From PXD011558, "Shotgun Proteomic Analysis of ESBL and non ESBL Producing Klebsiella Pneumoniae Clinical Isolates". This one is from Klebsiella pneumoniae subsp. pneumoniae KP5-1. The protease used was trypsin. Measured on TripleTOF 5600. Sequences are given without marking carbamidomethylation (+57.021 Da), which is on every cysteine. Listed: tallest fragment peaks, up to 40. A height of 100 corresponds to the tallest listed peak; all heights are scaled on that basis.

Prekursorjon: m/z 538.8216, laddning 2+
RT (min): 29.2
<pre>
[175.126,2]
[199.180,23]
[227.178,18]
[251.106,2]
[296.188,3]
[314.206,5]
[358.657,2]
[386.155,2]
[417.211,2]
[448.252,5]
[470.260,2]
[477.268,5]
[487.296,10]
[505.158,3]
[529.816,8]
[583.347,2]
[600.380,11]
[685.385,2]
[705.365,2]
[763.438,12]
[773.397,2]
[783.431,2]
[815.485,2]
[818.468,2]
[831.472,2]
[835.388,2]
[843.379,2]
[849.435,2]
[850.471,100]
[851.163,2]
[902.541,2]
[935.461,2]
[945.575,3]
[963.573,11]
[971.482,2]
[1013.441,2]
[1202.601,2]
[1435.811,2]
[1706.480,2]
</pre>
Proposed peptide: ILSYIQIAR, 99%
PTMs: none
Formula: C50H85N13O13
Error: -9.6 ppm
Explained intensity: 82%
Cleavages seen: 7 of 8
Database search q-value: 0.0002
Neutral mass: 1075.629 Da
Stretches of unproven order: Q6-I7
Identified fragments: 199.180 = a2; 227.178 = b2; 296.188 = b3-18; 314.206 = b3; 470.260 = y4-17; 477.268 = b4; 487.296 = y4; 529.816 = precursor-18(2+); 583.347 = y5-17; 600.380 = y5; 763.438 = y6; 831.472 = b7; 850.471 = y7; 902.541 = b8; 945.575 = y8-18; 963.573 = y8